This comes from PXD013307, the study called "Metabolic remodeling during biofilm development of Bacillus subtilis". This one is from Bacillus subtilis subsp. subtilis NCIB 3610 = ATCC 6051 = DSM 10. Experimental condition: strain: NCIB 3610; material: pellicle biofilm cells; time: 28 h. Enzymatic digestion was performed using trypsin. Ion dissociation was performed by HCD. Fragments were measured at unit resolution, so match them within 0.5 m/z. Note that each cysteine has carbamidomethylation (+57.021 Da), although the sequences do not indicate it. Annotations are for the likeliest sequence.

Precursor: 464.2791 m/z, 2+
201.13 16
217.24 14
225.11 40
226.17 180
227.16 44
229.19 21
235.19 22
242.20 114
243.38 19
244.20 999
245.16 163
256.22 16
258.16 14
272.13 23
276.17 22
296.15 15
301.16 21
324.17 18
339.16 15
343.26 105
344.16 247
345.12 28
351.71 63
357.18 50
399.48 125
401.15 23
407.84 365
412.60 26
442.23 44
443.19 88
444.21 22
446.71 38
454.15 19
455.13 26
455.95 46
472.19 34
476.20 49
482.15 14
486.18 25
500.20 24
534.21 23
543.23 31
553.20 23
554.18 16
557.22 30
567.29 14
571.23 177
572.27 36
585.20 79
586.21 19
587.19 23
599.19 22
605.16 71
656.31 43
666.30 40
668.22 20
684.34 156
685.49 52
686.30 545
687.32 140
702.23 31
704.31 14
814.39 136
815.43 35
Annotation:
* 244.20 = y2+
* 343.26 = y3+
* 442.23 = y4+
* 571.23 = y5+
* 686.30 = y6+
* 344.16 = y6++
* 814.39 = y7+
* 407.84 = y7++
* 242.20 = b2+
* 357.18 = b3+
* 486.18 = b4+
* 585.20 = b5+
* 684.34 = b6+
* 226.17 = y2-H2O+
* 553.20 = y5-H2O+
* 225.11 = b2-NH3+
* 666.30 = b6-H2O+
* 557.22 = a5+
* 656.31 = a6+
* 572.27 = y5+ M+1
* 586.21 = b5+ M+1
* 685.49 = b6+ M+1
* 687.32 = y6+ M+1
* 815.43 = y7+ M+1
Likeliest peptide: LKDEVVPK, firm, 99%
Mods: none
Precursor error: -0.0 ppm
Backbone bonds with an ion: 6 of 7
Source protein: ATP-dependent protease ATPase subunit ClpY (clpY, P39778)
Protein's organism: Bacillus subtilis
Stretches of unproven order: P7-K8